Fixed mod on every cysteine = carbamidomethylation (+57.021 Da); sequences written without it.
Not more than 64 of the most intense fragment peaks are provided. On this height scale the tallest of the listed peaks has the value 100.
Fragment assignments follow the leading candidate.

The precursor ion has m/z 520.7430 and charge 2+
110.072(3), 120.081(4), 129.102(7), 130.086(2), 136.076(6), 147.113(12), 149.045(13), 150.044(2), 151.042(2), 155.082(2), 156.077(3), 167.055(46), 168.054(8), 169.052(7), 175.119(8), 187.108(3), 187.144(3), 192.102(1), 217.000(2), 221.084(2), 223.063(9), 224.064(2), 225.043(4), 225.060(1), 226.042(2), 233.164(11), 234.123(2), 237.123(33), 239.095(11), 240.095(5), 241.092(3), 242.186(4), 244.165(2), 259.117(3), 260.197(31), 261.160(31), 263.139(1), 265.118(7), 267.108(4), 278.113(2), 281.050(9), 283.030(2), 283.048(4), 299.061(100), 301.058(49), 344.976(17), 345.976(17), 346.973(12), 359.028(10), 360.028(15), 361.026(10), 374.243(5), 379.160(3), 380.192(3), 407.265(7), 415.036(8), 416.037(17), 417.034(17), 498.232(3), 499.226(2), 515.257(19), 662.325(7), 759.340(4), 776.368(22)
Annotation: 175.119 is y(1) | 515.257 is y(4) | 662.325 is y(5) | 776.368 is y(6) | 265.118 is b(2) | 379.160 is b(3) | 498.232 is y(4)-NH3 | 759.340 is y(6)-NH3 | 237.123 is a(2) | 120.081 is imm F | 136.076 is imm Y
First choice: TYNFPQDR [near certain, 98%]
PTMs: none
Chemical formula: C46H65N13O15
Explained intensity: 17%
Species: Phaffia rhodozyma
Order not fixed by the main ion series: T1-Y2, P5-D7

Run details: The analysed material came from Phaffia rhodozyma. The digestion used trypsin. Spectra were acquired by HCD fragmentation; the instrument was Q Exactive HF-X.